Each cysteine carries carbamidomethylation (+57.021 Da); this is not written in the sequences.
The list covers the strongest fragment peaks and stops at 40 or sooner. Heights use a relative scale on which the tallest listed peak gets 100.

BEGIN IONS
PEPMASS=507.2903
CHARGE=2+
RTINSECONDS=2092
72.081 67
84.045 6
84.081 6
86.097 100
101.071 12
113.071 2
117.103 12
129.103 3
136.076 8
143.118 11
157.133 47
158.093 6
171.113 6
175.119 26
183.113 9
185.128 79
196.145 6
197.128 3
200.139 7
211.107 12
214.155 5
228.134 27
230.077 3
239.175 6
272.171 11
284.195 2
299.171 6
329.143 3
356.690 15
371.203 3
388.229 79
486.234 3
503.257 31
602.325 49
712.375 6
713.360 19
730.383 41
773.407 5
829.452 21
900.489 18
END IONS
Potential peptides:
#1 IAVQVDGGVR - 99%
Mods: none
Formula: C43H76N14O14
Calculated mass: 1012.5665 Da
Error: -0.5 ppm
Cleavages seen: 7 of 9
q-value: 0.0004
Neutral mass: 1012.566 Da
Order not shown by the fragments: G7-V9
Fragment ions: 72.081 imm(V), 84.045 imm(Q-17), 86.097 imm(L/I), 101.071 imm(Q), 143.118 internal AV-28, 157.133 a2, 158.093 y1-17, 171.113 internal AV, 175.119 y1, 185.128 b2, 200.139 internal VQ-28, 228.134 internal VQ, 230.077 internal DGG, 284.195 b3, 299.171 internal AVQ, 329.143 internal VDGG, 356.690 y7-18^2, 371.203 y4-17, 388.229 y4, 486.234 y5-17, 503.257 y5, 602.325 y6, 712.375 y7-18, 713.360 y7-17, 730.383 y7, 829.452 y8, 900.489 y9

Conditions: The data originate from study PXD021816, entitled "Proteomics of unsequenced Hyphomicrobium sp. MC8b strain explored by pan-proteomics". Species: Hyphomicrobium sp. MC8b. Recorded for this sample: strain: MC8b; material: cells; medium: mineral minimal medium; time: exponential phase; genome: PRJEB40967. Proteolysis was carried out with trypsin. Spectrometer: Q Exactive HF.